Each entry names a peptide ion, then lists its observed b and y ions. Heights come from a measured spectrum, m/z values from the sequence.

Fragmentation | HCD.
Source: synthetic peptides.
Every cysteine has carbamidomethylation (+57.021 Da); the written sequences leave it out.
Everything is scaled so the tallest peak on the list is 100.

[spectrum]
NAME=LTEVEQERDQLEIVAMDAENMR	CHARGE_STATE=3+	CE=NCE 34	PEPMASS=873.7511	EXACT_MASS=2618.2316
#mass/charge | intensity | annotation
175.119 | 100 | y1
937.387 | 85 | y8
866.349 | 77 | y7
620.282 | 62 | y5
1036.455 | 61 | y9
1228.580 | 38 | b10
1470.707 | 35 | b12
735.309 | 33 | y6
735.857 | 28 | b12 2+
215.139 | 28 | b2
344.182 | 18 | b3

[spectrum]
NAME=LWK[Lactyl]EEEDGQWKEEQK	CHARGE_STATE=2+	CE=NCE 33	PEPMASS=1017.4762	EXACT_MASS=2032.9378
#mass/charge | intensity | annotation
661.352 | 100 | y5
847.431 | 49 | y6
533.257 | 49 | y4
1534.666 | 44 | y12
758.372 | 44 | b5
1032.511 | 44 | y8
147.113 | 41 | y1
1147.538 | 31 | y9
300.171 | 30 | b2
1734.782 | 30 | y13
500.287 | 27 | b3
1276.580 | 21 | y10
867.894 | 21 | y13 2+
275.171 | 20 | y2
404.214 | 18 | y3

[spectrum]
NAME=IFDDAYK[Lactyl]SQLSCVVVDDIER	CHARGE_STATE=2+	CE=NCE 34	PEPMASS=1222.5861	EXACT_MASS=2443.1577
#mass/charge | intensity | annotation
532.273 | 100 | y4
175.119 | 85 | y1
746.368 | 78 | y6
417.246 | 77 | y3
845.436 | 71 | y7
647.299 | 51 | y5
944.505 | 27 | y8
491.214 | 25 | b4
725.314 | 17 | b6
261.160 | 16 | b2
562.251 | 13 | b5
304.162 | 13 | y2

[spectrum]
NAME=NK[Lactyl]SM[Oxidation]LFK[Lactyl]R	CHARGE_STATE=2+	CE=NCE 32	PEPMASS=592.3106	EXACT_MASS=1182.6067
#mass/charge | intensity | annotation
869.455 | 100 | y6
315.166 | 94 | b2
175.119 | 56 | y1
522.303 | 36 | y3
375.235 | 27 | y2
635.388 | 26 | y4
782.423 | 22 | y5
275.121 | 22 | b4 2+
402.198 | 12 | b3
535.289 | 8 | y7 2+
1069.571 | 2 | y7
662.318 | 2 | b5
435.231 | 2 | y6 2+
391.715 | 1 | y5 2+
809.386 | 1 | b6
1009.502 | 1 | b7

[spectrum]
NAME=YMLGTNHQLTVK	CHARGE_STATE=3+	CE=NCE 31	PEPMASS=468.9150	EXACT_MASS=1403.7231
#mass/charge | intensity | annotation
147.113 | 100 | y1
555.817 | 46 | y10 2+
499.275 | 37 | y9 2+
621.337 | 23 | y11 2+
347.229 | 20 | y3
295.111 | 18 | b2
460.313 | 14 | y4
997.543 | 13 | y9
725.430 | 12 | y6
246.181 | 11 | y2
470.764 | 8 | y8 2+
839.473 | 7 | y7
1110.627 | 5 | y10
420.240 | 3 | y7 2+
465.217 | 3 | b4
408.195 | 1 | b3

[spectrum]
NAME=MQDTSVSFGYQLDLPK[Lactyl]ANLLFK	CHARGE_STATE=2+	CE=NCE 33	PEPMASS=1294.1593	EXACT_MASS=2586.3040
#mass/charge | intensity | annotation
1002.598 | 100 | y8
260.106 | 41 | b2
375.133 | 38 | b3
634.392 | 26 | y5
1115.682 | 24 | y9
705.429 | 23 | y6
520.349 | 18 | y4
407.265 | 18 | y3
147.113 | 18 | y1
1691.937 | 16 | y14
294.181 | 16 | y2
1343.793 | 15 | y11
1230.709 | 15 | y10
563.213 | 14 | b5
476.181 | 11 | b4

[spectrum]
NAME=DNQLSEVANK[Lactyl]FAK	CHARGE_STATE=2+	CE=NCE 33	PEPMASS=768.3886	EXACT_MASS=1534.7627
#mass/charge | intensity | annotation
1065.557 | 100 | y9
358.136 | 63 | b3
750.414 | 49 | y6
1178.642 | 38 | y10
849.483 | 37 | y7
230.077 | 35 | b2
978.525 | 32 | y8
679.377 | 19 | y5
365.218 | 17 | y3
565.334 | 14 | y4
147.113 | 14 | y1
471.220 | 12 | b4
218.150 | 12 | y2
533.282 | 7 | y9 2+
1306.700 | 5 | y11
558.252 | 3 | b5
786.363 | 2 | b7
425.245 | 2 | y7 2+

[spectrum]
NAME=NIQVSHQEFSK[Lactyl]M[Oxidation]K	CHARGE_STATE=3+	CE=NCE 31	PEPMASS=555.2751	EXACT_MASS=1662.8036
#mass/charge | intensity | annotation
228.134 | 100 | b2
147.113 | 88 | y1
294.148 | 56 | y2
654.816 | 51 | y10 2+
728.365 | 50 | y5
718.846 | 45 | y11 2+
581.296 | 44 | y4
605.282 | 43 | y9 2+
356.193 | 34 | b3
493.237 | 29 | y7 2+
985.466 | 29 | y7
857.407 | 27 | y6
561.766 | 27 | y8 2+
494.264 | 27 | y3
775.388 | 23 | y12 2+
1209.557 | 13 | y9
291.152 | 9 | y4 2+
429.207 | 8 | y6 2+
1122.525 | 5 | y8
364.686 | 4 | y5 2+
936.453 | 1 | b8

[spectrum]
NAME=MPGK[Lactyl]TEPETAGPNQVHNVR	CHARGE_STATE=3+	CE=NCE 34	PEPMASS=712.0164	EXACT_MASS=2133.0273
#mass/charge | intensity | annotation
525.289 | 100 | y4
1020.533 | 97 | y9
963.512 | 66 | y8
624.358 | 55 | y5
709.860 | 53 | y13 2+
716.328 | 48 | b6
482.260 | 46 | y8 2+
388.230 | 41 | y3
510.770 | 40 | y9 2+
175.119 | 40 | y1
1091.570 | 34 | y10
752.416 | 30 | y6
866.459 | 26 | y7
1418.714 | 24 | y13
486.238 | 23 | b4
1192.618 | 23 | y11
942.424 | 23 | b8
596.813 | 16 | y11 2+
263.148 | 15 | y4 2+
1171.530 | 13 | b11
274.187 | 13 | y2
546.289 | 12 | y10 2+
1114.509 | 12 | b10
587.286 | 12 | b5
433.733 | 7 | y7 2+
953.474 | 7 | y17 2+
1002.001 | 7 | y18 2+
824.906 | 7 | y15 2+
286.122 | 6 | b3
1043.471 | 6 | b9
755.846 | 6 | b14 2+
1321.661 | 5 | y12
407.194 | 4 | b7 2+
805.380 | 4 | b15 2+
522.239 | 3 | b9 2+
312.682 | 3 | y5 2+
661.334 | 3 | y12 2+
1547.756 | 3 | y14
813.381 | 3 | b7
229.101 | 3 | b2

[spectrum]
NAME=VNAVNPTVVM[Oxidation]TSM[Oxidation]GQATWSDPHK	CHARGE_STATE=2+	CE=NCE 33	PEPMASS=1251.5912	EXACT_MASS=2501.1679
#mass/charge | intensity | annotation
285.156 | 100 | b3
941.448 | 38 | y8
384.224 | 33 | b4
1059.983 | 15 | y19 2+
214.119 | 14 | b2

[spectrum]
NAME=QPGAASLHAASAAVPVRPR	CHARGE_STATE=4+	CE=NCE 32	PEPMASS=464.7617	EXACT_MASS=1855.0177
#mass/charge | intensity | annotation
547.825 | 100 | y11 2+
512.307 | 63 | y10 2+
544.309 | 46 | y17 3+
411.239 | 43 | y12 3+
501.623 | 39 | y15 3+
616.355 | 32 | y12 2+
476.788 | 27 | y9 2+
175.119 | 26 | y1
312.701 | 19 | y5 2+
624.394 | 17 | y5
477.944 | 13 | y14 3+
417.217 | 10 | b9 2+
448.933 | 10 | y13 3+
272.172 | 9 | y2
525.302 | 7 | y16 3+
226.119 | 7 | b2
362.235 | 6 | y6 2+
397.753 | 5 | y7 2+
716.413 | 5 | y14 2+
433.272 | 5 | y8 2+
567.289 | 3 | b13 2+
283.140 | 3 | b3
576.660 | 2 | y18 3+
672.897 | 2 | y13 2+
751.931 | 2 | y15 2+
625.330 | 2 | b7
452.735 | 1 | b10 2+
794.500 | 1 | y7
528.958 | 1 | b17 3+

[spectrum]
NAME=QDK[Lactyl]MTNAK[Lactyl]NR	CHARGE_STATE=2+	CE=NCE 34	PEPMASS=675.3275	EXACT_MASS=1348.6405
#mass/charge | intensity | annotation
775.406 | 100 | y6
906.446 | 72 | y7
674.358 | 46 | y5
1106.562 | 33 | y8
560.315 | 25 | y4
444.209 | 22 | b3
175.119 | 19 | y1
489.278 | 18 | y3
289.162 | 15 | y2
1221.589 | 14 | y9
244.093 | 10 | b2
575.249 | 1 | b4
553.785 | 1 | y8 2+
861.377 | 1 | b7

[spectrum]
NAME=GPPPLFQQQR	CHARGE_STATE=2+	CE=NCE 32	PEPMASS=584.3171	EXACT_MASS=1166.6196
#mass/charge | intensity | annotation
1013.553 | 100 | y8
155.081 | 96 | b2
916.500 | 60 | y7
507.280 | 33 | y8 2+
175.119 | 30 | y1
252.134 | 21 | b3
458.754 | 18 | y7 2+
706.363 | 14 | y5
559.295 | 10 | y4
431.236 | 8 | y3
410.227 | 4 | y6 2+
609.340 | 3 | b6
555.806 | 3 | y9 2+
819.447 | 2 | y6
349.187 | 2 | b4
303.178 | 1 | y2
993.515 | 1 | b9
462.271 | 1 | b5